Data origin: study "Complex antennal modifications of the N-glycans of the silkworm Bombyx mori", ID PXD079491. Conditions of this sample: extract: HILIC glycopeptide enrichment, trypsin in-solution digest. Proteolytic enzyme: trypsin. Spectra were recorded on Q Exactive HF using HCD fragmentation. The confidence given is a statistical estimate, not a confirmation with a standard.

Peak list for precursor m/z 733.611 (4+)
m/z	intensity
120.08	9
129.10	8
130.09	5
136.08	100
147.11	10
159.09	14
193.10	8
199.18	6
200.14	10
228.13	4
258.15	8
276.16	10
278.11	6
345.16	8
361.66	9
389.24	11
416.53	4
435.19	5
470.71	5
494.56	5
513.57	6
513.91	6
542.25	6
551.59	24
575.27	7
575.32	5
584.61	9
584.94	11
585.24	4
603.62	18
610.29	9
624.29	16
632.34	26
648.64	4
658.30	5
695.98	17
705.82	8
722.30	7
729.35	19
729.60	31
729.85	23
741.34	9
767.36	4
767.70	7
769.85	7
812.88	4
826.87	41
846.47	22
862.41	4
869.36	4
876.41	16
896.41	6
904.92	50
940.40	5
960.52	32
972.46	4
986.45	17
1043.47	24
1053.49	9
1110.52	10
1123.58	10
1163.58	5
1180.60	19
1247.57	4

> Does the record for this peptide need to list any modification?
Affirmative: carbamidomethylation on C3.

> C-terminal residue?
K (lysine).

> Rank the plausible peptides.
PGC(+57.02)QAAHFAIGHYAGNVGYNITGWLEK
Match confidence: high, 99%

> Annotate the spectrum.
imm. F = 120.08, y1-H2O = 129.10, y1-NH3 = 130.09, imm. Y = 136.08, y1 = 147.11, imm. W = 159.09, int. NI-CO = 200.14, int. NI = 228.13, y2-H2O = 258.15, y2 = 276.16, int. YN = 278.11, int. TGW = 345.16, b7 2+ = 361.66, y3 = 389.24, b12 3+ = 416.53, b8 2+ = 435.19, b9 2+ = 470.71, b14 3+ = 494.56, b15 3+ = 513.57, b15 3+ iso1 = 513.91, b16 3+ = 551.59, y4 = 575.32, b17 3+ = 584.61, b17 3+ iso1 = 584.94, b6 = 585.24, b18 3+ = 603.62, b12 2+ = 624.29, y5 = 632.34, b20 3+ = 695.98, b13 2+ = 705.82, b7 = 722.30, prec-NH3 4+ = 729.35, prec-NH3 4+ iso1 = 729.60, prec-NH3 4+ iso2 = 729.85, b14 2+ = 741.34, b22 3+ = 767.36, b22 3+ iso1 = 767.70, b15 2+ = 769.85, b16 2+ = 826.87, y7 = 846.47, b17 2+ = 876.41, b18-NH3 2+ = 896.41, b18 2+ = 904.92, y8 = 960.52, b19 2+ = 986.45, b20 2+ = 1043.47, b10 = 1053.49, b11 = 1110.52, y9 = 1123.58, y10-NH3 = 1163.58, y10 = 1180.60, b12 = 1247.57

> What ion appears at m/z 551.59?
m/z 551.59: b16 3+, the first 16 residues (PGCQAAHFAIGHYAGN), charge 3+.

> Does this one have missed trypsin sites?
No, none.